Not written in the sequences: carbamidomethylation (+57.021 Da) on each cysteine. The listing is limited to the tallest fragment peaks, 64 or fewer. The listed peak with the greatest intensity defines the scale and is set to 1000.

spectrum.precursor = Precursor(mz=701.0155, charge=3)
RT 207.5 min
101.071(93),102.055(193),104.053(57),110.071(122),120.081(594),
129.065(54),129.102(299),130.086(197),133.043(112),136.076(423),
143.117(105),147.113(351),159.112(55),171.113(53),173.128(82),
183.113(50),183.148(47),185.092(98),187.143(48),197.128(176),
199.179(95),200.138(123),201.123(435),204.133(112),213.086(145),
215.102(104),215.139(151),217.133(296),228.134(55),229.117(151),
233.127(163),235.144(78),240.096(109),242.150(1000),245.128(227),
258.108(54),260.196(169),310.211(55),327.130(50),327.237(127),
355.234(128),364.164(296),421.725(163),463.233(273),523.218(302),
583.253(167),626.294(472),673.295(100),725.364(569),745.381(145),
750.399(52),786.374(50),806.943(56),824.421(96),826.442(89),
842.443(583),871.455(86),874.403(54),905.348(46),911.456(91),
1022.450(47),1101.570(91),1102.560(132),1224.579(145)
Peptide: GALLPFYDPDTSVVYVCGK
Assignment confidence: secure, 99%
Calculated monoisotopic mass: 2100.0238 Da | Share of listed intensity explained: 58% | From protein: Coronin-1B (CORO1B, Q9BR76) | Residues: 269-287 | Protein's organism: Homo sapiens | Measured neutral mass: 2100.025 Da | Order not shown by the fragments: G1-A2, P5-D8, P9-T11
Fragment ions: a2 = 101.07 | imm F = 120.08 | b2 = 129.07 | y1-H2O = 129.10 | y1-NH3 = 130.09 | imm C(cam) = 133.04 | imm Y = 136.08 | y1 = 147.11 | int. DP-CO = 185.09 | y2 = 204.13 | int. DP = 213.09 | int. PF-CO = 217.13 | b3 = 242.15 | int. PF = 245.13 | a4 = 327.24 | b4 = 355.23 | y3 = 364.16 | y4 = 463.23 | int. PFYD = 523.22 | y5 = 626.29 | y6 = 725.36 | y7 = 824.42 | y8 = 911.46 | y11 = 1224.58
Likely interfering peptide: NLCDLGIVDPYPPLCDIK (3+, m/z 701.35): b2 = 228.13 | y2 = 260.20 | b6 = 673.30 | b7 = 786.37 | y7 = 842.44 | y9 = 1102.56

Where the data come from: Sampled organism(s): Homo sapiens. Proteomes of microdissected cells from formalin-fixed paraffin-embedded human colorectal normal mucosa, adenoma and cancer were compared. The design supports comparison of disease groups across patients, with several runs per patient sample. The sample: material: colorectal tissue, microdissected cells (FFPE); clinical group: normal mucosa. Fragmentation | HCD.